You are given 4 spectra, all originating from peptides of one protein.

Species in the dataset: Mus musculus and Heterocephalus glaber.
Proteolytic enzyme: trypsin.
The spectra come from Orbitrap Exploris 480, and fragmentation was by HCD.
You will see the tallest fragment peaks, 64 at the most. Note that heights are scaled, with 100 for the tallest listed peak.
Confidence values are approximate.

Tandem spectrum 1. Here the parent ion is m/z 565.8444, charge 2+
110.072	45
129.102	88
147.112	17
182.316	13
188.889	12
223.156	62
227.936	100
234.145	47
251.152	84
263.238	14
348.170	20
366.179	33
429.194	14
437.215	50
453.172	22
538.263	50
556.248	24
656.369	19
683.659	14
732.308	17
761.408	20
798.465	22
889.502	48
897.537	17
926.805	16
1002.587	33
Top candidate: KLKDELAVSK (99%)
Peak annotations: 129.102 (y1-18), 147.112 (y1), 234.145 (y2), 761.408 (y7), 798.465 (b7), 889.502 (y8), 897.537 (b8), 1002.587 (y9)

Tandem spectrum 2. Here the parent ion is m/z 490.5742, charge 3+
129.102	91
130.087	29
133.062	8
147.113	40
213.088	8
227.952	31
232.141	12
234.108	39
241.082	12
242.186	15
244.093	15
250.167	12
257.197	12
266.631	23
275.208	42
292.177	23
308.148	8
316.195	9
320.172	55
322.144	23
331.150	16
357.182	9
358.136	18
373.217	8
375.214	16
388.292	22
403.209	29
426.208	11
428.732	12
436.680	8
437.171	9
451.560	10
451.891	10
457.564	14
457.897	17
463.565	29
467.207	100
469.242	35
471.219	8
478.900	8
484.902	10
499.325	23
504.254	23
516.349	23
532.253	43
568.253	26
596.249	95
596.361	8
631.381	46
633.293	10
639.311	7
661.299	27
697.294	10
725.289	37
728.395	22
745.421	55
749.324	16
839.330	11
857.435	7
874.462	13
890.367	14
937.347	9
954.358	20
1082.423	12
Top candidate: RYM[+15.9949]EENDQLKK (99%)
Peak annotations: 129.102 (y1-18), 130.087 (y1-17), 147.113 (y1), 234.108 (b3^2), 242.186 (int. LK), 244.093 (int. EN), 250.167 (y4-17^2), 257.197 (y2-18), 275.208 (y2), 292.177 (a2), 316.195 (y5^2), 320.172 (b2), 358.136 (int. NDQ), 373.217 (y6^2), 388.292 (y3), 403.209 (b3-64), 428.732 (y7-18^2), 467.207 (b3), 469.242 (parent-64^3), 471.219 (int. NDQL), 484.902 (parent-17^3), 499.325 (y4-17), 516.349 (y4), 532.253 (b4-64), 568.253 (a4), 596.249 (b4), 631.381 (y5), 661.299 (b5-64), 697.294 (a5), 725.289 (b5), 728.395 (y6-17), 745.421 (y6), 839.330 (b6), 857.435 (y7-17), 874.462 (y7), 890.367 (b7-64), 937.347 (b7-17), 954.358 (b7), 1082.423 (b8)

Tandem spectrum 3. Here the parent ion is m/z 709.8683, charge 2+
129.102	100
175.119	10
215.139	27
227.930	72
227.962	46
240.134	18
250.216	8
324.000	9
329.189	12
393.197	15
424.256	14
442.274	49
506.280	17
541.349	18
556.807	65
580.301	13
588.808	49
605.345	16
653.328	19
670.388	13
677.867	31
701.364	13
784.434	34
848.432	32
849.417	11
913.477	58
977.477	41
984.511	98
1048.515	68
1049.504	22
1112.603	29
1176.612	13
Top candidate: LEKAENEVLAM[+15.9949]R (99%)
Peak annotations: 175.119 (y1), 215.139 (a2), 393.197 (y3), 424.256 (b4-18), 442.274 (b4), 506.280 (y4), 541.349 (y5-64), 556.807 (y10-64^2), 580.301 (y10-17^2), 588.808 (y10^2), 605.345 (y5), 653.328 (y11^2), 670.388 (y6-64), 701.364 (parent-17^2), 784.434 (y7-64), 848.432 (y7), 913.477 (b8), 977.477 (y8), 984.511 (y9-64), 1048.515 (y9), 1176.612 (y10)

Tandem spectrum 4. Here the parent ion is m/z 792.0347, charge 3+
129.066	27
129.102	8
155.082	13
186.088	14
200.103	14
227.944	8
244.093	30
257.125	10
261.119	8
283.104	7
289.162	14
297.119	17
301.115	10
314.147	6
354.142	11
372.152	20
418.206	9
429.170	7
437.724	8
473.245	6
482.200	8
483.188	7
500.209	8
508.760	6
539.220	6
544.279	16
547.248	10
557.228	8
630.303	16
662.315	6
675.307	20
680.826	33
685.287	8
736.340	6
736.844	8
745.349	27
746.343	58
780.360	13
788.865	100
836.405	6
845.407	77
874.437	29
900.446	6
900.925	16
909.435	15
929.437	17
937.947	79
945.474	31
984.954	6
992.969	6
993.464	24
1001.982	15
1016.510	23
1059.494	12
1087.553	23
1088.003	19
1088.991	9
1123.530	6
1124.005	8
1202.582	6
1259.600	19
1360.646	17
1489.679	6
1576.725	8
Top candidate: GAAGDQGQLSETGDAAAKAQEENR (99%)
Peak annotations: 129.066 (b2), 186.088 (int. QG), 200.103 (b3), 244.093 (int. DQ), 257.125 (b4), 289.162 (y2), 301.115 (int. GDQ), 314.147 (int. QGQ), 354.142 (b5-18), 372.152 (b5), 418.206 (y3), 429.170 (int. DQGQ), 437.724 (y7^2), 473.245 (y8^2), 482.200 (b6-18), 483.188 (b6-17), 500.209 (b6), 508.760 (y9^2), 539.220 (b7-18), 544.279 (y10^2), 547.248 (y4), 557.228 (b7), 630.303 (y12^2), 675.307 (y5), 680.826 (y13^2), 685.287 (b8), 736.340 (y14-18^2), 736.844 (y14-18^2 isotope), 745.349 (y14^2), 746.343 (y6), 780.360 (b9-18), 788.865 (y15^2), 836.405 (y16-18^2), 845.407 (y16^2), 874.437 (y7), 900.925 (y17-17^2), 909.435 (y17^2), 929.437 (y18-17^2), 937.947 (y18^2), 945.474 (y8), 992.969 (y19-18^2), 993.464 (y19-17^2), 1001.982 (y19^2), 1016.510 (y9), 1059.494 (y20^2), 1087.553 (y10), 1088.003 (y21^2), 1202.582 (y11), 1259.600 (y12), 1360.646 (y13), 1489.679 (y14), 1576.725 (y15)

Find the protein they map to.
B-cell receptor-associated protein (Bcap31, A0AAX6SFM9, Heterocephalus glaber).

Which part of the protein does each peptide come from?
RYMEENDQLKK (171-181), GAAGDQGQLSETGDAAAKAQEENR (182-205), KLKDELAVSK (213-222), LEKAENEVLAMR (225-236).

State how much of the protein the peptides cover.
57 out of 269 residues (21%).